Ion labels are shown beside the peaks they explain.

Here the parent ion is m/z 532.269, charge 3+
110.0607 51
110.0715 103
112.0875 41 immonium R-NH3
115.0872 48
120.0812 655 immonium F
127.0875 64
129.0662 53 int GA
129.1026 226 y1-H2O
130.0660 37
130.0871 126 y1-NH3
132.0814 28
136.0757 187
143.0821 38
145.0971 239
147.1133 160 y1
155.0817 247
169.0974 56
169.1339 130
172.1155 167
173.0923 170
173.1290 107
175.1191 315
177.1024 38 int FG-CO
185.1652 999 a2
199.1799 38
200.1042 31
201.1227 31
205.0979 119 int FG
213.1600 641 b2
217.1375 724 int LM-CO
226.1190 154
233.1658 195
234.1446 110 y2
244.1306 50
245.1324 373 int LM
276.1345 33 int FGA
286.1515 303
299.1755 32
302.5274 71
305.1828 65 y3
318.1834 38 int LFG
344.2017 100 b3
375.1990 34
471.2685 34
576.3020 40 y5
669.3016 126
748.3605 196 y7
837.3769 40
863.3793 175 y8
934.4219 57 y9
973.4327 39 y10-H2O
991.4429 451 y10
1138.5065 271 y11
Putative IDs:
1) VLMLFGADGDRDASK [near certain]
Calculated monoisotopic mass: 1593.7821 Da
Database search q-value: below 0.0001
Measured neutral mass: 1593.785 Da
Stretches of unproven order: V1-L2, G9-D10, R11-D12

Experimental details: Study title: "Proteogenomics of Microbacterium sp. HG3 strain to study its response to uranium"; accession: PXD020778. The sample was prepared from Microbacterium sp. The protease here was trypsin. Data were collected on Q Exactive HF.